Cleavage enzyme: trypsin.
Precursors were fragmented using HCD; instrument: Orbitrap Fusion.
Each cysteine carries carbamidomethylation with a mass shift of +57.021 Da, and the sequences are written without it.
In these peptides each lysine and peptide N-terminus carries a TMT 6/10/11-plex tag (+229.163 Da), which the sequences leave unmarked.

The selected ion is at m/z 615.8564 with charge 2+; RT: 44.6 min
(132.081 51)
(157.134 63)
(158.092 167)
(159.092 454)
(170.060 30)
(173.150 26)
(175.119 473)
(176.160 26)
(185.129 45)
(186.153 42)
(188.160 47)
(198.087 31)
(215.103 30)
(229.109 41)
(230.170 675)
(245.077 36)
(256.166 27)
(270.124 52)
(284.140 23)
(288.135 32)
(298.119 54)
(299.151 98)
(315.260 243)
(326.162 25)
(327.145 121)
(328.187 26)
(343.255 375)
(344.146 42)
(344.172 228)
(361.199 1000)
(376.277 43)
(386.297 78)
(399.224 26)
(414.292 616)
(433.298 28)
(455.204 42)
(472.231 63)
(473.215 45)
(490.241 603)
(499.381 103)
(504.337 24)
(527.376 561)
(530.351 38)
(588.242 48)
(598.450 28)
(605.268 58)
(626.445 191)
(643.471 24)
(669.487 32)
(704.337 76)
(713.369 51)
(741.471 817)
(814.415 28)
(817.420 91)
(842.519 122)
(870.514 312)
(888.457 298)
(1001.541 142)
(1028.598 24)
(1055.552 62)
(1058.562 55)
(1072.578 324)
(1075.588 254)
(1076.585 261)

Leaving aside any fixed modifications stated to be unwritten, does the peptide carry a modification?
The answer is no.

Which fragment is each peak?
361.199  y2
741.471  b5
230.170  intact tag
414.292  b2
490.241  y3
527.376  b3
175.119  y1
159.092  immonium W
343.255  b1
870.514  b6
888.457  y7
315.260  a1
344.172  y2-NH3
626.445  b4
158.092  y1-NH3
842.519  a6
499.381  a3
817.420  y6
386.297  a2
704.337  y5
472.231  y3-H2O
157.134  AI-CO internal
605.268  y4
588.242  y4-NH3
185.129  AI internal
473.215  y3-NH3
344.146  VDE internal
245.077  DE internal
215.103  VD internal
598.450  a4
328.187  IVD internal
399.224  AIVD internal

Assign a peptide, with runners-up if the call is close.
- LAIVDEWR (0.99)